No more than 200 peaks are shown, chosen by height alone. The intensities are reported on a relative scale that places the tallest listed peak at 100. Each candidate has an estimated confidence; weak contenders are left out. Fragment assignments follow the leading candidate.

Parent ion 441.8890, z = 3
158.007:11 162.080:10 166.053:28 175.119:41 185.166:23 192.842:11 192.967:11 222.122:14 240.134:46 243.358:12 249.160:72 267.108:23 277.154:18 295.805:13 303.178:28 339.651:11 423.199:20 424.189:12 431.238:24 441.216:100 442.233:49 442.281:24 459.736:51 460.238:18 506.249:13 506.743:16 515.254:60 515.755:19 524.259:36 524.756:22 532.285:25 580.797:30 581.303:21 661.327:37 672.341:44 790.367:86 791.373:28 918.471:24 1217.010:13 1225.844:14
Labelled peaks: 175.119 y1, 249.160 a2, 277.154 b2, 303.178 y2, 431.238 y3, 459.736 y7++, 460.238 y7++ isotope, 515.254 y4-NH3, 524.259 y8++, 524.756 y8++ isotope, 532.285 y4, 580.797 y9++, 581.303 y9++ isotope, 661.327 y5, 790.367 y6, 791.373 y6 isotope, 918.471 y7
Peptide: YLEKEETQQR (99%)
Calculated monoisotopic mass: 1322.6466 Da
Precursor error: -1.1 ppm
Matched intensity: 54%
Protein match: Uncharacterized protein aq_250 (aq_250, O66611)
Residues: 24-33
Organism: Aquifex aeolicus
Measured neutral mass: 1322.645 Da

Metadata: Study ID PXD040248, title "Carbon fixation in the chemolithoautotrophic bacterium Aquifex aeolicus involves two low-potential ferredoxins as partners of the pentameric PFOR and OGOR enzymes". Species of origin: Aquifex aeolicus. Experimental condition: strain: VF5; material: cells; medium: SME mineral medium with thiosulfate under H2/CO2; time: late exponential phase; extract: total protein extract (5% SDS), S-Trap digestion. The enzyme used for digestion was trypsin. Acquired on Q Exactive with HCD.